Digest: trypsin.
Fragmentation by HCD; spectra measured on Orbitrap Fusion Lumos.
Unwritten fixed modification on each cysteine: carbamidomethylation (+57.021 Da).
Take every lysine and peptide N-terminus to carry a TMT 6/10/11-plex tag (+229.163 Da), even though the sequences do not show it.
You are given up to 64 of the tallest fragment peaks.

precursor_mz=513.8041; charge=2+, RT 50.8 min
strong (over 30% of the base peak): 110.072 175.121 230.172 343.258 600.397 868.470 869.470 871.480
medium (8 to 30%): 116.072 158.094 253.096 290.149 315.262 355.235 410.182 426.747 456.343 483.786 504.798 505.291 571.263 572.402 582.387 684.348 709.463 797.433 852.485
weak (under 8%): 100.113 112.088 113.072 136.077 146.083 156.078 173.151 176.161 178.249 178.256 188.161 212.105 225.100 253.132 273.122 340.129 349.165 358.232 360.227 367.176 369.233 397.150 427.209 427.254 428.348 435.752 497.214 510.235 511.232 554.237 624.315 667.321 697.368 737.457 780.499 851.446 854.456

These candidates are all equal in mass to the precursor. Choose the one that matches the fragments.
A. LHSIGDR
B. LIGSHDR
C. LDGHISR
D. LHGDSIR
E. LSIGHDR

B - LIGSHDR.

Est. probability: 95%
Marked peaks: imm(H) (110.072) | imm(R-17) (112.088) | y1-17 (158.094) | y1 (175.121) | internal SH (225.100) | intact tag (230.172) | internal HD (253.096) | y2-17 (273.122) | y2 (290.149) | a1 (315.262) | internal SHD (340.129) | b1 (343.258) | b5-18^2 (360.227) | b5^2 (369.233) | internal GSHD (397.150) | y3-17 (410.182) | b6^2 (426.747) | y3 (427.209) | a2 (428.348) | b2 (456.343) | y4-17 (497.214) | precursor-18^2 (504.798) | precursor-17^2 (505.291) | y5-17 (554.237) | y5 (571.263) | a4 (572.402) | b4-18 (582.387) | b4 (600.397) | y6-17 (667.321) | y6 (684.348) | a5 (709.463) | b5 (737.457) | b6 (852.485)